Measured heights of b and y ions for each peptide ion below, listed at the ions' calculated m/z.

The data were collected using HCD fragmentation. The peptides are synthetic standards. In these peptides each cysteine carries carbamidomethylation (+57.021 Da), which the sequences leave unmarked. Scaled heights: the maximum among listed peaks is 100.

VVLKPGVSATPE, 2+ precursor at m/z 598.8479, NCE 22
- [148.060,1] <y1>
- [199.144,7] <b2>
- [245.113,100] <y2>
- [312.228,2] <b3>
- [346.161,4] <y3>
- [347.237,1] <b7 2+>
- [390.753,1] <b8 2+>
- [417.198,1] <y4>
- [426.271,1] <b9 2+>
- [440.323,1] <b4>
- [443.237,1] <y9 2+>
- [476.795,2] <b10 2+>
- [499.779,1] <y10 2+>
- [504.230,1] <y5>
- [525.321,1] <b11 2+>
- [537.376,1] <b5>
- [549.314,1] <y11 2+>
- [594.397,1] <b6>
- [603.298,1] <y6>
- [693.466,1] <b7>
- [757.373,2] <y8>
- [780.498,1] <b8>
- [851.535,2] <b9>
- [885.468,1] <y9>
- [952.583,18] <b10>
- [998.552,2] <y10>

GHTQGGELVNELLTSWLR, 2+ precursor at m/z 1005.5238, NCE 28
- [175.119,20] <y1>
- [195.088,100] <b2>
- [288.203,12] <y2>
- [296.135,59] <b3>
- [424.194,31] <b4>
- [474.282,18] <y3>
- [481.215,18] <b5>
- [538.237,12] <b6>
- [561.314,27] <y4>
- [662.362,42] <y5>
- [667.279,34] <b7>
- [775.446,29] <y6>
- [780.363,34] <b8>
- [857.960,7] <y15 2+>
- [879.432,48] <b9>
- [888.530,23] <y7>
- [908.484,28] <y16 2+>
- [977.013,22] <y17 2+>
- [993.475,10] <b10>
- [1017.573,18] <y8>
- [1122.517,11] <b11>
- [1131.616,69] <y9>
- [1230.684,39] <y10>
- [1235.601,13] <b12>
- [1343.768,29] <y11>
- [1348.686,14] <b13>
- [1449.733,5] <b14>
- [1472.811,7] <y12>
- [1529.832,12] <y13>
- [1536.765,2] <b15>
- [1586.854,31] <y14>
- [1714.912,16] <y15>
- [1815.960,12] <y16>
- [1835.929,1] <b17>

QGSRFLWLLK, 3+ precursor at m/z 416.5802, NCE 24
- [147.113,50] <y1>
- [187.144,2] <y3 2+>
- [260.197,47] <y2>
- [280.184,10] <y4 2+>
- [373.281,39] <y3>
- [429.220,20] <b4>
- [531.827,11] <y8 2+>
- [551.314,9] <b9 2+>
- [559.360,100] <y4>
- [672.444,6] <y5>
- [689.373,3] <b6>
- [819.513,2] <y6>
- [875.452,3] <b7>
- [988.536,2] <b8>

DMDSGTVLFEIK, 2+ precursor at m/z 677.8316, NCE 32
- [147.113,32] <y1>
- [247.075,90] <b2>
- [260.197,49] <y2>
- [362.102,50] <b3>
- [389.239,29] <y3>
- [449.134,10] <b4>
- [506.155,3] <b5>
- [536.308,64] <y4>
- [607.203,5] <b6>
- [649.392,57] <y5>
- [706.271,2] <b7>
- [748.460,36] <y6>
- [819.355,1] <b8>
- [906.529,59] <y8>
- [993.562,62] <y9>
- [1108.589,100] <y10>

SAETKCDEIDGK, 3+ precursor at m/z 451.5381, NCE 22
- [147.113,9] <y1>
- [159.076,37] <b2>
- [204.134,14] <y2>
- [288.119,6] <b3>
- [319.161,6] <y3>
- [432.245,10] <y4>
- [482.724,8] <y8 2+>
- [533.248,35] <y9 2+>
- [561.288,7] <y5>
- [597.769,100] <y10 2+>
- [633.288,27] <y11 2+>
- [676.315,3] <y6>
- [836.345,5] <y7>

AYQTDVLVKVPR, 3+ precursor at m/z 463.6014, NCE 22
- [175.119,1] <y1>
- [235.108,19] <b2>
- [250.171,1] <y4 2+>
- [272.172,2] <y2>
- [299.705,1] <y5 2+>
- [356.247,2] <y6 2+>
- [363.166,3] <b3>
- [371.240,2] <y3>
- [405.782,4] <y7 2+>
- [463.295,5] <y8 2+>
- [499.335,3] <y4>
- [513.819,43] <y9 2+>
- [559.316,1] <b10 2+>
- [577.848,100] <y10 2+>
- [579.241,1] <b5>
- [598.404,2] <y5>
- [659.380,7] <y11 2+>
- [678.309,1] <b6>
- [711.488,2] <y6>
- [791.393,1] <b7>
- [810.556,1] <y7>
- [925.583,1] <y8>
- [1026.631,1] <y9>

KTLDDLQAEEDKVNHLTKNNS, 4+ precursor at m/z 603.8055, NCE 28
- [106.050,9] <y1>
- [220.093,5] <y2>
- [230.150,9] <b2>
- [287.148,2] <b5 2+>
- [334.136,6] <y3>
- [338.685,3] <y6 2+>
- [343.234,5] <b3>
- [343.690,10] <b6 2+>
- [385.547,5] <y10 3+>
- [407.214,8] <y7 2+>
- [407.719,20] <b7 2+>
- [423.890,2] <y11 3+>
- [443.237,9] <b8 2+>
- [458.261,10] <b4>
- [462.231,11] <y4>
- [464.236,5] <y8 2+>
- [466.904,3] <y12 3+>
- [507.759,2] <b9 2+>
- [509.918,9] <y13 3+>
- [513.770,3] <y9 2+>
- [533.597,20] <y14 3+>
- [533.934,14] <b14 3+>
- [563.278,50] <y5>
- [572.280,2] <b10 2+>
- [573.288,81] <b5>
- [576.283,12] <y15 3+>
- [577.817,16] <y10 2+>
- [579.620,26] <b15 3+>
- [613.978,7] <y16 3+>
- [617.315,7] <b16 3+>
- [635.331,23] <y11 2+>
- [652.320,3] <y17 3+>
- [676.362,19] <y6>
- [686.372,56] <b6>
- [690.663,8] <y18 3+>
- [693.695,1] <b18 3+>
- [699.852,37] <y12 2+>
- [728.357,19] <y19 3+>
- [731.710,4] <b19 3+>
- [743.375,3] <b13 2+>
- [762.040,26] <y20 3+>
- [764.374,54] <y13 2+>
- [769.724,3] <b20 3+>
- [799.892,100] <y14 2+>
- [800.397,75] <b14 2+>
- [813.421,4] <y7>
- [814.430,23] <b7>
- [863.921,13] <y15 2+>
- [868.926,14] <b15 2+>
- [885.468,10] <b8>
- [920.463,2] <y16 2+>
- [927.464,4] <y8>
- [977.977,2] <y17 2+>
- [1014.510,3] <b9>
- [1026.533,3] <y9>
- [1035.490,11] <y18 2+>

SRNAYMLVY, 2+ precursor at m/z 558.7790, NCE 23
- [182.081,40] <y1>
- [281.150,21] <y2>
- [362.166,6] <b6 2+>
- [394.234,2] <y3>
- [418.708,35] <b7 2+>
- [429.220,1] <b4>
- [468.242,19] <b8 2+>
- [592.284,4] <b5>
- [723.324,32] <b6>
- [836.408,100] <b7>
- [935.477,49] <b8>

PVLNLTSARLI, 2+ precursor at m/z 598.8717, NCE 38
- [132.102,1] <y1>
- [197.128,100] <b2>
- [245.186,2] <y2>
- [310.213,19] <b3>
- [401.287,4] <y3>
- [424.255,17] <b4>
- [472.324,6] <y4>
- [476.782,2] <b9 2+>
- [533.324,1] <b10 2+>
- [537.340,3] <b5>
- [559.356,23] <y5>
- [638.387,1] <b6>
- [660.404,61] <y6>
- [773.488,33] <y7>
- [887.531,73] <y8>
- [952.557,1] <b9>
- [1000.615,94] <y9>
- [1099.683,17] <y10>

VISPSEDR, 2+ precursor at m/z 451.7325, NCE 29
- [175.119,7] <y1>
- [213.160,26] <b2>
- [253.614,1] <y4 2+>
- [290.146,3] <y2>
- [300.192,6] <b3>
- [302.140,18] <y5 2+>
- [345.656,14] <y6 2+>
- [419.188,2] <y3>
- [506.221,10] <y4>
- [603.273,33] <y5>
- [690.305,100] <y6>
- [803.389,6] <y7>